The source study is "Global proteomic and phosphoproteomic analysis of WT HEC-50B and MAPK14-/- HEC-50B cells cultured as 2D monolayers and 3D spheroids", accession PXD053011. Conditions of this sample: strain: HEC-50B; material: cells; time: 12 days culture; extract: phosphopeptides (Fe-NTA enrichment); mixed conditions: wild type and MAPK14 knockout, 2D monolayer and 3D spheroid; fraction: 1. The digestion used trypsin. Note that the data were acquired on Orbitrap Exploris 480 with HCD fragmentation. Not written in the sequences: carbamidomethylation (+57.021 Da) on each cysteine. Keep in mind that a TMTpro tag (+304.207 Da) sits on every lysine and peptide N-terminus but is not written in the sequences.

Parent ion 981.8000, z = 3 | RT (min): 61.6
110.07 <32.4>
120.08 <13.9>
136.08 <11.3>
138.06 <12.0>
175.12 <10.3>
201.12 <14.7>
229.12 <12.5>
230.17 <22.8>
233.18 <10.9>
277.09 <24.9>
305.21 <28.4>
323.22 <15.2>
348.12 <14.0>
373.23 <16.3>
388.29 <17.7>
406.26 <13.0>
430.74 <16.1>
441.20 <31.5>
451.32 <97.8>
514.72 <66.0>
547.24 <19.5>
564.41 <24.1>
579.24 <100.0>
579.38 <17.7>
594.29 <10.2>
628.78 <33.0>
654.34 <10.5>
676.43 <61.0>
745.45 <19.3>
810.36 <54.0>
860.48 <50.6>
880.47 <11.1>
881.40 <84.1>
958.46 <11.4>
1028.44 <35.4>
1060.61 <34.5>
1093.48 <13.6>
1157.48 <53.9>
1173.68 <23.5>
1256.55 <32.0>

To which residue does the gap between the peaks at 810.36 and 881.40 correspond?
The spacing comes out at 71.04. That corresponds to alanine (A), residue mass 71.04.

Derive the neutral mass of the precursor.
M = (m/z − 1.00728) × 3 = 2942.378 Da.

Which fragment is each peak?
- 451.32: y1 +K
- 579.38: y2 +Q
- 676.43: y3 +P
- 958.46: y5 +DS(ph)
- 594.29: b2 +EC
- 810.36: b4 +SE
- 881.40: b5 +A
- 1028.44: b6 +M(ox)
- 1157.48: b7 +E
- 1256.55: b8 +V
- 745.45: y4-H3PO4
- 373.23: y4-H3PO4^2+
- 860.48: y5-H3PO4
- 430.74: y5-H3PO4^2+
- 1173.68: y8-H3PO4
- 1093.48: b7-CH4SO
- 406.26: a1
- 201.12: int IS
- 229.12: int EV
- 277.09: int M(ox)E
- 348.12: int EAM(ox)
- 305.21: tag ion

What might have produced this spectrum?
{"ECSEAM(ox)EVETSVISIDS(ph)PQK": 0.99}

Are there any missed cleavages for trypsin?
Missed cleavages: none.

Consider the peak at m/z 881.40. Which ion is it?
The peak at m/z 881.40 is assigned to b5, which represents the first 5 residues (ECSEA), charge 1+.

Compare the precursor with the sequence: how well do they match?
-0.2 ppm, based on a calculated m/z of 981.8002.